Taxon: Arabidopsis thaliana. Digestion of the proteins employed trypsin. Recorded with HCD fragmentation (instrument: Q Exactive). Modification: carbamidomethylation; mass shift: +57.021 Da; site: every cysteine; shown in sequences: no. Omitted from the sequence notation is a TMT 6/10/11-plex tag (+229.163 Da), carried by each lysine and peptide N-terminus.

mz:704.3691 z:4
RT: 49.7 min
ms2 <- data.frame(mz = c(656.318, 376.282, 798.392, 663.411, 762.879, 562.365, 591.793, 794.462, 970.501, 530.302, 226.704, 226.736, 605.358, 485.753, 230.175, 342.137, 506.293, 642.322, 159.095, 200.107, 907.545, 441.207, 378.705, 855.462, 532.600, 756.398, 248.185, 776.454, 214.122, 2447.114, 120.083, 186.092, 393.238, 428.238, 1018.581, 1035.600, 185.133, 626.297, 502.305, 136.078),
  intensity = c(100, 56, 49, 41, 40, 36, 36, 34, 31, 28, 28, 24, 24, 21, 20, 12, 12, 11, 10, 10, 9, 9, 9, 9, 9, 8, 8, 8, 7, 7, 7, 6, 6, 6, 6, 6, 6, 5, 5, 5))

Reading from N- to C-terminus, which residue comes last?
Lysine, written K.

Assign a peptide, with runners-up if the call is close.
#1 YHPEVDPDEVNALAQLMTWK - 90%

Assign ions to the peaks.
imm Y 136.078, imm W 159.095, internal AL 185.133, internal NA 186.092, internal AQ 200.107, internal VN 214.122, tag ion 230.175, internal PDE 342.137, y1 376.282, b4(2+) 378.705, b1 393.238, b5(2+) 428.238, internal PEVD 441.207, b6(2+) 485.753, a2 502.305, b2 530.302, y2 562.365, b8(2+) 591.793, internal PDEVNA 626.297, b9(2+) 656.318, y3 663.411, b4 756.398, b11(2+) 762.879, y4-H2O 776.454, y4 794.462, b12(2+) 798.392, b5 855.462, y5 907.545, b6 970.501, y6-NH3 1018.581, y6 1035.600

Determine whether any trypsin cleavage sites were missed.
Missed sites: 0.

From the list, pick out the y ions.
y1, y2, y3, y4, y5 and y6.

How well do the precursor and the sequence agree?
From the calculated m/z, 704.3689, an error of +0.3 ppm follows.

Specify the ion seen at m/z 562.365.
The identity of the m/z 562.365 peak is y2: the last 2 residues (WK), charge 1+.